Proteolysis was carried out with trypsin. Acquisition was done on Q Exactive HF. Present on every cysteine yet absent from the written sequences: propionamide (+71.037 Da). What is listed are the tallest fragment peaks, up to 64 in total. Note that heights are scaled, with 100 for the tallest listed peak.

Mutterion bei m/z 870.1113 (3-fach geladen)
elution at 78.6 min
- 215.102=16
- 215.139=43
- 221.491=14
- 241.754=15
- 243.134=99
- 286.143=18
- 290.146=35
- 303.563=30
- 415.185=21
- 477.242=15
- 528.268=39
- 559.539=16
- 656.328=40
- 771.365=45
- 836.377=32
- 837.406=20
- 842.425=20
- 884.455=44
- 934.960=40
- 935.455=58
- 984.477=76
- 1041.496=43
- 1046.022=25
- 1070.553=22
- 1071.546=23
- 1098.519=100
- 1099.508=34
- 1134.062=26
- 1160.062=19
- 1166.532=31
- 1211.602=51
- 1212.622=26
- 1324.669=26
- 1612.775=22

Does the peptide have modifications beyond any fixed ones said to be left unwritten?
No modifications to list.

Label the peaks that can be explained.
[(656.328, "y5"), (771.365, "y6"), (984.477, "y9"), (1041.496, "y10"), (1098.519, "y11"), (1211.602, "y12"), (1324.669, "y13"), (1612.775, "y16"), (842.425, "y17++"), (934.960, "y19++"), (1134.062, "y23++"), (243.134, "b2"), (528.268, "b5"), (215.139, "a2"), (215.102, "internal VD"), (286.143, "internal VDA"), (415.185, "internal EVDA"), (935.455, "y19++ M+1")]

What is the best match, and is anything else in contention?
LEVDAIVNAANSSLLGGGGVDGCIHR
Confidence in the match: high, 99%

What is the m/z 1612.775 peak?
Ion y16 is the peak at m/z 1612.775: the last 16 residues (NSSLLGGGGVDGCIHR), charge 1+.

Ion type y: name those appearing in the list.
y5, y6, y9, y10, y11, y12, y13, y16, y17, y19 and y23.